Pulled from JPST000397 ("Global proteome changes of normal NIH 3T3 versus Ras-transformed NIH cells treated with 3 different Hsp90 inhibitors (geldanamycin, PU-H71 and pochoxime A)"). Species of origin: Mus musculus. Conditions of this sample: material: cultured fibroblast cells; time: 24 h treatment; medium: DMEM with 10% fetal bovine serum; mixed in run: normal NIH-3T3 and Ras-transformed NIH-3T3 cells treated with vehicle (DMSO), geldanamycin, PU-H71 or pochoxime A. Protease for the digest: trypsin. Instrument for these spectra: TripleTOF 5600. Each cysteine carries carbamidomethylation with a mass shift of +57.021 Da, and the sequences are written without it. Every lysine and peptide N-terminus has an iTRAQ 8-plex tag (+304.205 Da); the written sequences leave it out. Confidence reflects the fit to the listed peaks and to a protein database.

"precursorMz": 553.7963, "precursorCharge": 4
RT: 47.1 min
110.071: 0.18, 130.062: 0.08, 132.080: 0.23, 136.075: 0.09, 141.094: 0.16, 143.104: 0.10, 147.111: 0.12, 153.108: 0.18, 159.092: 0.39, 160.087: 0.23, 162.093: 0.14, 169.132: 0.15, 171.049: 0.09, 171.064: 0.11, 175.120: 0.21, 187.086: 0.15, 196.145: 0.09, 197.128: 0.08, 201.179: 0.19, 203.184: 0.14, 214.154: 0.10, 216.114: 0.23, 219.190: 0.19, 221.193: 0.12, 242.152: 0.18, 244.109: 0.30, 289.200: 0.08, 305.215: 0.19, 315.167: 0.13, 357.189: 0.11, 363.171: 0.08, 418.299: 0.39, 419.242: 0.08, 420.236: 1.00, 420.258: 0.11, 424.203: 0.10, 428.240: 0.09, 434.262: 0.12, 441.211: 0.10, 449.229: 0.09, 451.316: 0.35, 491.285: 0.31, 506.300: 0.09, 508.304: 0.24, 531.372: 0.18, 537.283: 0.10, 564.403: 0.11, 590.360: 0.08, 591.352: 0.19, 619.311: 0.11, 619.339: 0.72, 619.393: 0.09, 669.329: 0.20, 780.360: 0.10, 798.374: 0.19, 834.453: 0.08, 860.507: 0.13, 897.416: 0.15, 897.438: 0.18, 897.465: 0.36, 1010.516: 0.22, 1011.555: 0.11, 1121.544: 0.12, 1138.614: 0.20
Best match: DAQVGWIQIVEDLHER (very high, 99%)
Molecular formula: C91[13C]7H154N27[15N]O30
Theoretical neutral mass: 2211.1591 Da
Explained intensity: 39%
Bond coverage: 8 of 15
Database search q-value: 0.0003
Source protein: Rab3 GTPase-activating protein non-catalytic subunit (Rab3gap2, Q8BMG7)
Order not shown by the fragments: V4-Q8, D12-E15
Matched peaks:
immonium H	110.071
immonium W	159.092
y1	175.120
intact tag	305.215
internal GWI	357.189
b1	420.236
y7^2	449.229
b2	491.285
y4-17	537.283
a3	591.352
b3	619.339
y5	669.329
y6-18	780.360
y6	798.374
y7	897.438
y8	1010.516
y9-17	1121.544